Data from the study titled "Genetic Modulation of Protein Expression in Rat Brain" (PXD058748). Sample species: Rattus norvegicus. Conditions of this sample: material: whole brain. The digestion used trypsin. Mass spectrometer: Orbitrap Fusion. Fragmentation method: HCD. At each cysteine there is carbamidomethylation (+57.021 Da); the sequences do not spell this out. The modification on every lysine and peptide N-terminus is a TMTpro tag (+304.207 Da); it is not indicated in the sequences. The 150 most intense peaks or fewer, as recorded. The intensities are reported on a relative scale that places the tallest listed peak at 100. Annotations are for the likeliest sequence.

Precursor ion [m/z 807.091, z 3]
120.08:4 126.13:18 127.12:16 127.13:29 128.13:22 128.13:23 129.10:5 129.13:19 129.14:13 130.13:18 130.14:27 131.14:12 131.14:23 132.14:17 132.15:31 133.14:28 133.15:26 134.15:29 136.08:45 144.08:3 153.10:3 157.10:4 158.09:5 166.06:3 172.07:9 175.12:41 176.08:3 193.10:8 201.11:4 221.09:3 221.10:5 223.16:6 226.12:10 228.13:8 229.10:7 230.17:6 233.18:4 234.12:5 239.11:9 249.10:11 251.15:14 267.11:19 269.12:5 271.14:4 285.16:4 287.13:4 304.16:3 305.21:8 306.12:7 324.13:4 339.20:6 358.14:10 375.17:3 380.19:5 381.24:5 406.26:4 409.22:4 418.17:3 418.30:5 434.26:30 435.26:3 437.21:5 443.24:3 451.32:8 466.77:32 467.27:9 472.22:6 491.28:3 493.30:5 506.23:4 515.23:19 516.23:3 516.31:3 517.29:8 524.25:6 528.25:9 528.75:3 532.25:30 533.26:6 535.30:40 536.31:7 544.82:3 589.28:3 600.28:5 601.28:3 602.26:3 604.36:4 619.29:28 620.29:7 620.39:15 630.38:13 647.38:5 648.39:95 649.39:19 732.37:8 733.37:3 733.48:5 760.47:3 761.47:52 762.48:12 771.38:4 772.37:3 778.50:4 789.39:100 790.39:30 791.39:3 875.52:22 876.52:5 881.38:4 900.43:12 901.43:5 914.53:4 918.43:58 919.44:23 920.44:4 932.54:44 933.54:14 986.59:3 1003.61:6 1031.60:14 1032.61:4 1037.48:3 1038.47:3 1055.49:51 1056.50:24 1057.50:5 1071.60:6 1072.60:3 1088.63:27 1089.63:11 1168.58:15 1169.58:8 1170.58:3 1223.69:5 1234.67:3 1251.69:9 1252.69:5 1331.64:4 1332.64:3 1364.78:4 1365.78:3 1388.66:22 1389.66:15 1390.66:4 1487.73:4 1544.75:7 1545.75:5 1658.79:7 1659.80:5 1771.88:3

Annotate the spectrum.
126.13,tag reporter
127.12,tag reporter
127.13,tag reporter
128.13,tag reporter
128.13,tag reporter
129.10,GV-CO internal
129.13,tag reporter
129.14,tag reporter
130.13,tag reporter
130.14,tag reporter
131.14,tag reporter
131.14,tag reporter
132.14,tag reporter
132.15,tag reporter
133.14,tag reporter
133.15,tag reporter
134.15,tag reporter
136.08,imm(Y)
144.08,NG-CO internal
157.10,GV internal
158.09,y1-NH3
172.07,NG internal
175.12,y1
193.10,GY-CO internal
201.11,PM-CO internal
221.09,GY internal
223.16,LH-CO internal
228.13,LN internal
229.10,PM internal
239.11,HE-CO internal
249.10,HE-H2O internal
251.15,LH internal
267.11,HE internal
271.14,NGV internal
285.16,LNG internal
287.13,y2-NH3
304.16,y2
305.21,cleaved tag
306.12,HEG-H2O internal
324.13,HEG internal
358.14,PME internal
380.19,LHE internal
406.26,a1
418.17,y3-NH3
434.26,b1
435.26,b1 isotope
437.21,LHEG internal
515.23,y4-NH3
516.23,y4-NH3 isotope
517.29,b2-H2O
528.25,y9²⁺
528.75,y9²⁺ isotope
532.25,y4
533.26,y4 isotope
535.30,b2
536.31,b2 isotope
602.26,y5-NH3
619.29,y5
620.29,y5 isotope
620.39,a3
630.38,b3-H2O
648.39,b3
649.39,b3 isotope
732.37,y6
733.37,y6 isotope
733.48,a4
761.47,b4
762.48,b4 isotope
771.38,y7-H2O
772.37,y7-NH3
789.39,y7
790.39,y7 isotope
791.39,y7 2nd isotope
875.52,b5
876.52,b5 isotope
900.43,y8-H2O
901.43,y8-H2O isotope
914.53,b6-H2O
918.43,y8
919.44,y8 isotope
920.44,y8 2nd isotope
932.54,b6
933.54,b6 isotope
1003.61,a7
1031.60,b7
1032.61,b7 isotope
1037.48,y9-H2O
1038.47,y9-NH3
1055.49,y9
1056.50,y9 isotope
1057.50,y9 2nd isotope
1071.60,b8-NH3
1072.60,b8-NH3 isotope
1088.63,b8
1089.63,b8 isotope
1168.58,y10
1169.58,y10 isotope
1170.58,y10 2nd isotope
1223.69,a9
1234.67,b9-NH3
1251.69,b9
1252.69,b9 isotope
1331.64,y11
1332.64,y11 isotope
1364.78,b10
1365.78,b10 isotope
1388.66,y12
1389.66,y12 isotope
1390.66,y12 2nd isotope
1487.73,y13
1544.75,y14
1545.75,y14 isotope
1658.79,y15
1659.80,y15 isotope
1771.88,y16

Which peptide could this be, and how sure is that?
ETLLNGVGYLHEGLSPMER
Match probability: 99%

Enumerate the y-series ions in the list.
y1, y2, y4, y5, y6, y7, y8, y9, y10, y11, y12, y13, y14, y15 and y16.

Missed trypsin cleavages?
None were missed.

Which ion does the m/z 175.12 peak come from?
m/z 175.12 is due to y1, that is, the last residue (R), charge 1+.